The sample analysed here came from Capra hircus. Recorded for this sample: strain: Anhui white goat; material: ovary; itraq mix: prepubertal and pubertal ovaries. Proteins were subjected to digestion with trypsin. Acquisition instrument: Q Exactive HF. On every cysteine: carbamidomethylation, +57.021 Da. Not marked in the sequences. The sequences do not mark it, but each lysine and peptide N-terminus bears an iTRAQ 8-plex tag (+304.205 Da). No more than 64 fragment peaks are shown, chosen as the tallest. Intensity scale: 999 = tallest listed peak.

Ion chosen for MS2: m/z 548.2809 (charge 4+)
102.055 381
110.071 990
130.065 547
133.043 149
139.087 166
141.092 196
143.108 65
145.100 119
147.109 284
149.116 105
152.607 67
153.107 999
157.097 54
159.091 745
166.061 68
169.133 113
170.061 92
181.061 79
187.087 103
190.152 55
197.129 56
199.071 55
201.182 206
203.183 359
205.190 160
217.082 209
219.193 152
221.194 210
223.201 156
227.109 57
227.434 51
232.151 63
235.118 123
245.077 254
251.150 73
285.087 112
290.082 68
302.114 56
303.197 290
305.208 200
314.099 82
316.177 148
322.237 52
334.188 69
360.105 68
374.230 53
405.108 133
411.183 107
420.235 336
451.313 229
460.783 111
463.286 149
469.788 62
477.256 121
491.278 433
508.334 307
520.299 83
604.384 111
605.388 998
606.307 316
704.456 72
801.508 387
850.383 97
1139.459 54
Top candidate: WDEDECIHPVPGK
Confidence in the match: 99%
Runners-up: n/a
Modified residues: only the fixed ones; Mass error: -4.2 ppm; Intensity explained: 44%; Bonds covered: 9 of 12; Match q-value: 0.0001; Stretches of unproven order: W1-D2, E3-D4, E5-C6
Annotation: 102.055 (E immonium), 110.071 (H immonium), 133.043 (C(cam) immonium), 159.091 (W immonium), 303.197 (y3++), 305.208 (intact tag), 334.188 (int(HPV)), 405.108 (int(DEC)), 451.313 (y1), 463.286 (a1), 469.788 (y6++), 508.334 (y2), 605.388 (y3), 606.307 (b2), 704.456 (y4), 801.508 (y5), 850.383 (b4), 1139.459 (b6)